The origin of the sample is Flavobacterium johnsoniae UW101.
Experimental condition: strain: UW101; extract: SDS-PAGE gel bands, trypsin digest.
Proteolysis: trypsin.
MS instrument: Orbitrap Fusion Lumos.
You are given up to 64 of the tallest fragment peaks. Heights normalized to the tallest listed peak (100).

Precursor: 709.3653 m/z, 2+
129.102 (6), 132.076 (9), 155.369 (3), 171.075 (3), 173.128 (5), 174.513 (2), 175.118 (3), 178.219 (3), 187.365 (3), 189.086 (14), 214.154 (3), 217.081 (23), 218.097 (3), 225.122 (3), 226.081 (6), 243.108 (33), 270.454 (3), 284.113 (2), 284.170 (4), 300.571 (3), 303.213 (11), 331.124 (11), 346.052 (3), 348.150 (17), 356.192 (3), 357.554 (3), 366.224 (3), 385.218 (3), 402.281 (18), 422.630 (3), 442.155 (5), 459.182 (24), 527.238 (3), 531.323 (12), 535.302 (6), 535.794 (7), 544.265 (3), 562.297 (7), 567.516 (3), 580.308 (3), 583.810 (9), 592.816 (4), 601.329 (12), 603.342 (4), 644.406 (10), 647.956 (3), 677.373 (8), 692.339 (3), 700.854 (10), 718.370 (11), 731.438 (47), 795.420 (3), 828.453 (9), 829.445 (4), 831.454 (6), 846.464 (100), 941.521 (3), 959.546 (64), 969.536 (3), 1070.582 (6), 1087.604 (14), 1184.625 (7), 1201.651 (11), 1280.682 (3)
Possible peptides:
- SENQIDSLEVRK	99%
Calculated mass: 1416.7209 Da; Protein match: Glucosamine-6-phosphate deaminase (nagB, A5FB65); Location: 472-483; Protein's organism: Flavobacterium johnsoniae; Measured neutral mass: 1416.716 Da
Peak assignments: y2 (303.213), y3 (402.281), y4 (531.323), y5 (644.406), y6 (731.438), y6++ (366.224), y7 (846.464), y8 (959.546), y9 (1087.604), y10 (1201.651), y10++ (601.329), b2 (217.081), b3 (331.124), b4 (459.182), y1-H2O (129.102), y7-H2O (828.453), y7-NH3 (829.445), y9-NH3 (1070.582), y9-H2O++ (535.302), y9-NH3++ (535.794), y10-NH3 (1184.625), y10-NH3++ (592.816), b4-NH3 (442.155), a2 (189.086), parent-NH3++ (700.854), internal NQ (243.108), internal NQI (356.192), internal EVR (385.218)